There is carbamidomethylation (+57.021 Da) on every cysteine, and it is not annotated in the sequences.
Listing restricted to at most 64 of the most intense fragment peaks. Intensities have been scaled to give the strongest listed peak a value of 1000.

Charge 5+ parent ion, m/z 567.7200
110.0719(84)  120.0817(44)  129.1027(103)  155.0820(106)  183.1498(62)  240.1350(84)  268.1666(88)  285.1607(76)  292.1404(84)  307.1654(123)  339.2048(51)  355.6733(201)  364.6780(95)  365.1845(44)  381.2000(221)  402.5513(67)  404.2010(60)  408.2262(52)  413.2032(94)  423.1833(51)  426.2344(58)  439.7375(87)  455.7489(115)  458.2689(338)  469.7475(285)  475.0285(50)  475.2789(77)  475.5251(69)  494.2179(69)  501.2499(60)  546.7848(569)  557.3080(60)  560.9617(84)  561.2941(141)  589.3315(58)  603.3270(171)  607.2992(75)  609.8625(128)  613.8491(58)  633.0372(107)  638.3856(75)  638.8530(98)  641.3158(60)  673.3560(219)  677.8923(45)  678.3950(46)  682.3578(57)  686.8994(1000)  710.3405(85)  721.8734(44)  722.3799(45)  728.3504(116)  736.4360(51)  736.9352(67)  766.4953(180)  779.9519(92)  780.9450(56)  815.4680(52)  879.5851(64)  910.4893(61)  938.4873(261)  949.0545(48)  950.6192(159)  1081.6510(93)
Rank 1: RSHPYSPLPGLASVPGHMALPRPGVIK
Match confidence: 0.99
Modified residues: none
Molecular formula: C129H208N38O32S
Explained intensity: 77%
Protein: Fos-related antigen 2 (FOSL2, P15408)
Species: Homo sapiens
Measured neutral mass: 2833.564 Da
Stretches of unproven order: R1-H3, P4-Y5, P9-G10, P15-G16, P21-K27
Fragment annotation:
686.8994	y13²⁺
546.7848	b10²⁺
458.2689	y13³⁺
469.7475	b8²⁺
938.4873	b8
381.2000	b3
673.3560	b13-H2O²⁺
355.6733	b6-H2O²⁺
766.4953	y7
603.3270	b11²⁺
950.6192	y9
609.8625	y11²⁺
728.3504	b6
633.0372	y19³⁺
155.0820	internal PG
129.1027	y1-H2O
638.8530	b12²⁺
364.6780	b6²⁺
413.2032	b7²⁺
1081.6510	y10
779.9519	y15²⁺
268.1666	internal LPG
710.3405	b6-H2O
110.0719	imm(H)
292.1404	internal PGH
494.2179	internal PGHMA
736.9352	y14²⁺ 13C
402.5513	b11³⁺
879.5851	y8
910.4893	a8
641.3158	b5
404.2010	b7-H2O²⁺
426.2344	b12³⁺
682.3578	b13²⁺
815.4680	y16²⁺
736.4360	y14²⁺
339.2048	internal PGLA
423.1833	internal PGHM
949.0545	y19²⁺

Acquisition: Material from Homo sapiens was analysed. The method of fragmentation was HCD.